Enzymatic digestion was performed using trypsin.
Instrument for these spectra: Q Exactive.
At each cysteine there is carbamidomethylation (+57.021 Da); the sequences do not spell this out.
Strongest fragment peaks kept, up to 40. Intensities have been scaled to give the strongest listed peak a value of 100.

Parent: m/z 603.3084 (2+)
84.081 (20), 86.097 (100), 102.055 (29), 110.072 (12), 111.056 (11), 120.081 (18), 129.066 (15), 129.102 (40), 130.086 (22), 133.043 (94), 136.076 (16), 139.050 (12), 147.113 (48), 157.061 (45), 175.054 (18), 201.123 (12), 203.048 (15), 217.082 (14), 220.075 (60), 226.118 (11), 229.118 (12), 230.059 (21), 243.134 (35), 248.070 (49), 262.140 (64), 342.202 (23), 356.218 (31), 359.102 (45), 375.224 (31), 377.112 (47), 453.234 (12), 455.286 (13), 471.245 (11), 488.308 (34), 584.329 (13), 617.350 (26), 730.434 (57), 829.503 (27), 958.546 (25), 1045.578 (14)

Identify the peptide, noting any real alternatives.
CSEVLELIDK
Assignment confidence: 0.99
Next best: none in contention

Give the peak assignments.
84.081 is imm K-NH3; 86.097 is imm L/I; 102.055 is imm E; 129.102 is y1-H2O; 130.086 is y1-NH3; 133.043 is a1; 147.113 is y1; 201.123 is internal EV-CO; 217.082 is internal SE; 220.075 is a2; 229.118 is internal EV; 230.059 is b2-H2O; 243.134 is internal LE; 248.070 is b2; 262.140 is y2; 342.202 is internal EVL; 356.218 is internal LEL; 359.102 is b3-H2O; 375.224 is y3; 377.112 is b3; 455.286 is internal VLEL; 471.245 is internal EVLE; 488.308 is y4; 617.350 is y5; 730.434 is y6; 829.503 is y7; 958.546 is y8; 1045.578 is y9

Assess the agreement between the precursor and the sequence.
The theoretical value, m/z 603.3077, yields a relative error of +1.1 ppm.

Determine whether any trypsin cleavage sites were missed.
None present.